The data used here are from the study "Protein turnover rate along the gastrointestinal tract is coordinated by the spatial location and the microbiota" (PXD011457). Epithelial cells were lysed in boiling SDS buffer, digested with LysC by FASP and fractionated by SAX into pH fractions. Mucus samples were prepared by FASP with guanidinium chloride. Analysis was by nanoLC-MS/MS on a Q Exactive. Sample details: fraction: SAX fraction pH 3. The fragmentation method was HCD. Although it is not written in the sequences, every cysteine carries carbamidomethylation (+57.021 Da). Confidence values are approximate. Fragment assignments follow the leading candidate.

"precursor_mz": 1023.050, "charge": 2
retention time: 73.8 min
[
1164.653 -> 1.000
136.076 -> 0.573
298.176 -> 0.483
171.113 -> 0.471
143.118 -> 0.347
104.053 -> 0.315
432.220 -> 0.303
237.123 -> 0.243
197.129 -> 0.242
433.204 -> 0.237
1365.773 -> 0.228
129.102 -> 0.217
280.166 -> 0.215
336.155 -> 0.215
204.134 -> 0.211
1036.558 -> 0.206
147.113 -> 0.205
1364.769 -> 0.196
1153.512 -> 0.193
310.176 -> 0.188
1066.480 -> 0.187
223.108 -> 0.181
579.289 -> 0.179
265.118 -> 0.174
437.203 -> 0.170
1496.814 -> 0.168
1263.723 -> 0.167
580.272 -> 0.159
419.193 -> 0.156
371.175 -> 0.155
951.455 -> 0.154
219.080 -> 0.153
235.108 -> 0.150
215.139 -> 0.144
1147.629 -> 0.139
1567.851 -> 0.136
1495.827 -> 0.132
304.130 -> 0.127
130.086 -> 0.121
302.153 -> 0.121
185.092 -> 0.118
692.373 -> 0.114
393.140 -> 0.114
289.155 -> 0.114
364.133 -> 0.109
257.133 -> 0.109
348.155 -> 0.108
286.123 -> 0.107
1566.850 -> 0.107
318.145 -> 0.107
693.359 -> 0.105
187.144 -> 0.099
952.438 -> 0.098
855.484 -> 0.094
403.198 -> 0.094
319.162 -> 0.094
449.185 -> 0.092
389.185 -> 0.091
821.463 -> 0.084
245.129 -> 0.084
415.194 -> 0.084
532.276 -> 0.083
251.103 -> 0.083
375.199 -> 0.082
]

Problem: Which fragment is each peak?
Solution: 147.113 is y1 +K; 310.176 is y2 +Y; 821.463 is y6; 1164.653 is y9 +PFV; 1263.723 is y10 +V; 1364.769 is y11 +T; 1566.850 is y13 +AM; 215.139 is b2 +LT; 129.102 is y1-18; 130.086 is y1-17; 1147.629 is y9-17; 197.129 is b2-18; 298.176 is b3-18; 532.276 is b5-18; 187.144 is a2; 318.145 is int. TYA-18; 336.155 is int. TYA; 403.198 is int. AMTV; 437.203 is int. TTYA; 104.053 is immonium M; 136.076 is immonium Y; 1365.773 is y11 M+1; 1567.851 is y13 M+1

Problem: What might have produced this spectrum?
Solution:
- LTTYAMTVPFVRQQVYK (prob. 99%)

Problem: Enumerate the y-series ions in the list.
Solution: y1, y2, y6, y9, y10, y11 and y13.

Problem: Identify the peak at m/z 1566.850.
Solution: m/z 1566.850, ion y13, the last 13 residues (AMTVPFVRQQVYK), charge 1+.